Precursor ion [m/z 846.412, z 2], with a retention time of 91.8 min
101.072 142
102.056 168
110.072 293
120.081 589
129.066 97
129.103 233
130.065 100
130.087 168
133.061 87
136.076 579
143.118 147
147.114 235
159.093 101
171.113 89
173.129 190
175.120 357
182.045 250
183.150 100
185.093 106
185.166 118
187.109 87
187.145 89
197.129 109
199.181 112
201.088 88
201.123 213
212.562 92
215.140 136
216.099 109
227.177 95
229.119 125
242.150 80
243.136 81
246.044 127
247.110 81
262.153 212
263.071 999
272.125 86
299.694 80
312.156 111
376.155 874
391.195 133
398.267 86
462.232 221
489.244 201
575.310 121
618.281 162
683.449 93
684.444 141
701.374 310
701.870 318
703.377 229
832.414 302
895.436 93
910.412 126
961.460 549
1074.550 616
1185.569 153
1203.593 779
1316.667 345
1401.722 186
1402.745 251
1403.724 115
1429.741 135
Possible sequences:
1) DM[Oxidation]LLELEEQLAESR | 99%
Modified residues: oxidation on M2
Elemental formula: C70H118N18O28S
Calculated mass: 1690.8084 Da
Matched intensity: 54%
Source protein: Leucine-rich repeat flightless-interacting protein 1 (LRRFIP1, Q32MZ4)
Protein positions: 197-210
Organism: Homo sapiens
Residues whose order the peaks leave open: D1-M2
Peak labels: b2 263.071; b3 376.155; y10 1203.593; y9 1074.550; y8 961.460; y1 175.120; y11 1316.667; y7 832.414; y6 703.377; y4 462.232; y2 262.153; b4 489.244; imm(E) 102.056; b5 618.281; y10-H2O 1185.569; imm(Q) 101.072; int(LE-CO) 215.140; y12 1429.741; y3 391.195; y5 575.310; int(LL-CO) 199.181; b3-CH4SO 312.156; int(LL) 227.177; int(AE) 201.088; int(LE) 243.136; int(QL) 242.150

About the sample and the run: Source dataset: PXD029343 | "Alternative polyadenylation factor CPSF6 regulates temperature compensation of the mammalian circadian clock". Organism(s): Homo sapiens. Experimental condition: strain: U-2 OS; material: cells. The sample was digested using trypsin. Instrument = Q Exactive HF; fragmentation = HCD.